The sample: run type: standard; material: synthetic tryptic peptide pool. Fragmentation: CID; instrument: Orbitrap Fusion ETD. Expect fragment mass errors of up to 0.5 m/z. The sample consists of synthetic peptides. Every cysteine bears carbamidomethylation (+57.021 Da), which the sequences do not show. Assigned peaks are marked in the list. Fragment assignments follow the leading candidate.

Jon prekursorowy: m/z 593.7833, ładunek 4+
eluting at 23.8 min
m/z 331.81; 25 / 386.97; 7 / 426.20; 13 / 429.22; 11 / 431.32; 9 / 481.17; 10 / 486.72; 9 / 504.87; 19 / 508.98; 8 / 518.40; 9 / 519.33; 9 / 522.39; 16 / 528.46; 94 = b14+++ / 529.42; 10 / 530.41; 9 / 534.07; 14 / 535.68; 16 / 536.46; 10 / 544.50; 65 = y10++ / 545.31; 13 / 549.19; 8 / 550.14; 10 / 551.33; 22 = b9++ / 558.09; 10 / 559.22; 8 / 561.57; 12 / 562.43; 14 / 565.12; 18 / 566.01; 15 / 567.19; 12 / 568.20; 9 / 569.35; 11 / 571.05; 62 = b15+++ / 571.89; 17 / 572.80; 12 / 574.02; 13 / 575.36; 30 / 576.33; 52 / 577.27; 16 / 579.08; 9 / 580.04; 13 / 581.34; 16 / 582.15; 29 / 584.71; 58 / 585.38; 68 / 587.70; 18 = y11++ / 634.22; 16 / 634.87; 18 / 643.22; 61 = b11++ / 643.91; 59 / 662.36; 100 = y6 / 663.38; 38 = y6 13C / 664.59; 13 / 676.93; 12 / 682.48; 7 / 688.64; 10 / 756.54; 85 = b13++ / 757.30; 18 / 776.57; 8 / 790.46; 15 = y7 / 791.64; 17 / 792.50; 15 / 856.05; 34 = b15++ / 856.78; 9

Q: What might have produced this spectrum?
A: SRHYSPEDEPSPEAQPIAAYK
Chance of being right: 99%
Alternative assignments: n/a

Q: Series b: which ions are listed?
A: b9, b11, b13, b14 and b15.

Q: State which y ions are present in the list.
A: y6, y7, y10 and y11.

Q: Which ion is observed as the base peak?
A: The identity of the m/z 662.36 peak is y6: the last 6 residues (PIAAYK), charge 1+.